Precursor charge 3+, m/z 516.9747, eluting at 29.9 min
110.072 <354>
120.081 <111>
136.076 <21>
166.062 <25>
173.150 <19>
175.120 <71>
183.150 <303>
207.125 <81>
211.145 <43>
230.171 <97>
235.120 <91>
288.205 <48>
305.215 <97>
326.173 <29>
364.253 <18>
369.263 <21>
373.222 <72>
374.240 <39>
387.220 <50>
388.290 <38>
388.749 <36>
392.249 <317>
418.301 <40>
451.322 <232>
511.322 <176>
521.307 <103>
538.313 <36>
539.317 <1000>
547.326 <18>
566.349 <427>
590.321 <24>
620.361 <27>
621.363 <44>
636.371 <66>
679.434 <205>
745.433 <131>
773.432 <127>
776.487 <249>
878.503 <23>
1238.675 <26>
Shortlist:
1) (tmtpro)-SFPHPIDK(tmtpro), 99%
PTMs: a TMTpro tag on the N-terminus and a TMTpro tag on K8
Molecular formula: C60[13C]14H115N13[15N]4O18
Calculated monoisotopic mass: 1547.8957 Da
Precursor error: +4.2 ppm
Share of listed intensity explained: 86%
Backbone bonds with an ion: 7 of 7
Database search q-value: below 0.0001
Assignments:
110.07	imm H
120.08	imm F
183.15	internal PI-CO
207.13	internal PH-CO
211.15	internal PI
235.12	internal PH
305.22	cleaved tag
326.17	internal PID
364.25	a1
387.22	b4^2
388.75	y4^2
392.25	b1
451.32	y1
511.32	a2
521.31	b2-H2O
539.32	b2
566.35	y2
636.37	b3
679.43	y3
745.43	a4
773.43	b4
776.49	y4

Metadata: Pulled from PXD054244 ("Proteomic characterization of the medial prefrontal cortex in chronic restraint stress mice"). Sample: Mus musculus. Sample details: material: medial prefrontal cortex. Proteolytic enzyme: trypsin. Instrument used: Orbitrap Fusion Lumos.